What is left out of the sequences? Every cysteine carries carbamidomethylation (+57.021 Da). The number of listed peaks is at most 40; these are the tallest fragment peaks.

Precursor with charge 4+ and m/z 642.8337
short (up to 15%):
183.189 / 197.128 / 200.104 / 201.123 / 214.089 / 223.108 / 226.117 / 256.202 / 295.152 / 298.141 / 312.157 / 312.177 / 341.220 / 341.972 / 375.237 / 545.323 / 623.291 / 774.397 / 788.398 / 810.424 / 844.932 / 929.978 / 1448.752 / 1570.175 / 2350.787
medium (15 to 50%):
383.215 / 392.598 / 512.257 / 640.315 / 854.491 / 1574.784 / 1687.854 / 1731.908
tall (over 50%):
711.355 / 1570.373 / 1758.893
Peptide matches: {"RLFQENSWLRDELAVAQEAHR": "confident"}
PTMs: none | Formula: C112H174N36O34 | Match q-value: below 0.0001
Interpreted peaks:
- y(2)+, 312.177
- y(3)+, 383.215
- y(4)+, 512.257
- y(5)+, 640.315
- y(6)+, 711.355
- y(7)+, 810.424
- b(4)+, 545.323
- b(6)+, 788.398
- b(12)+, 1574.784
- b(13)+, 1687.854
- b(14)+, 1758.893
- y(2)-NH3+, 295.152
- y(5)-NH3+, 623.291
- int AQ, 200.104

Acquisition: The sample was prepared from Schistosoma mansoni. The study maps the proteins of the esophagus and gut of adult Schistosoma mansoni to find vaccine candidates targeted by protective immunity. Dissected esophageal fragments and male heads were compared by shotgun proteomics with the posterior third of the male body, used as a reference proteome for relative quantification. Enzyme used for proteolysis: trypsin.